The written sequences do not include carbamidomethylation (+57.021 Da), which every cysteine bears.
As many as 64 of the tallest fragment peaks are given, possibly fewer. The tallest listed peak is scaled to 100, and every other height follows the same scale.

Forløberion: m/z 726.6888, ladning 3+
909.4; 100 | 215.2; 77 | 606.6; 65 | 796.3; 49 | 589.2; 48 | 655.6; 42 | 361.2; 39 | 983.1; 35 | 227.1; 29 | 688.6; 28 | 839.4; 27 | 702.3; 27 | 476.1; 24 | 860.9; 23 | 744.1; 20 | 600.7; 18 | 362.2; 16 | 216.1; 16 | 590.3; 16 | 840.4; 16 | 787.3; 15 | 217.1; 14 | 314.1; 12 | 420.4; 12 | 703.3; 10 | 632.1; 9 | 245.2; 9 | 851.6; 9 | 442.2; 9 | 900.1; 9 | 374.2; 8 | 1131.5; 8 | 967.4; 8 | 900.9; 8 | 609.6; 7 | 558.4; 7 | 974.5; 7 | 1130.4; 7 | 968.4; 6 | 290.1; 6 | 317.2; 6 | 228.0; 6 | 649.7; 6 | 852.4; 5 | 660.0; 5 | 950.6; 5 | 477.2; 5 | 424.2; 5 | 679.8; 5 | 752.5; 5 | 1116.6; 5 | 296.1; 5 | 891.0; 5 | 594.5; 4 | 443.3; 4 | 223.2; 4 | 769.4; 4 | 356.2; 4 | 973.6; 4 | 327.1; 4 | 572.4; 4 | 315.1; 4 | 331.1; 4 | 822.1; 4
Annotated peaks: 290.1 y2; 361.2 y3; 476.1 y4; 589.2 y5; 702.3 y6; 839.4 y7; 420.4 y7^2; 967.4 y8; 1130.4 y9; 688.6 y12^2; 752.5 y13^2; 796.3 y14^2; 655.6 y17^3; 215.2 b2; 442.2 b4-17; 606.6 b11^2 or y16^3; 851.6 y15-18^2 or b15^2; 477.2 y4+i; 590.3 y5+i; 703.3 y6+i; 840.4 y7+i
Proposed peptides:
- TIFPESQGTSYQHILDADR: 0.99
Modifications: none
Calculated monoisotopic mass: 2177.0389 Da
Explained intensity: 53%
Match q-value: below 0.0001
Protein's organism: Bacillus subtilis
Precursor neutral mass: 2177.045 Da
Stretches of unproven order: T1-I2, F3-E5, G8-S10, D18-R19

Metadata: Derived from Bacillus subtilis subsp. subtilis NCIB 3610 = ATCC 6051 = DSM 10. Sample details: strain: NCIB 3610; material: pellicle biofilm cells; time: 32 h. enzyme=trypsin. Fragmentation mode: HCD. The fragment scans are low resolution (about ±0.5 m/z).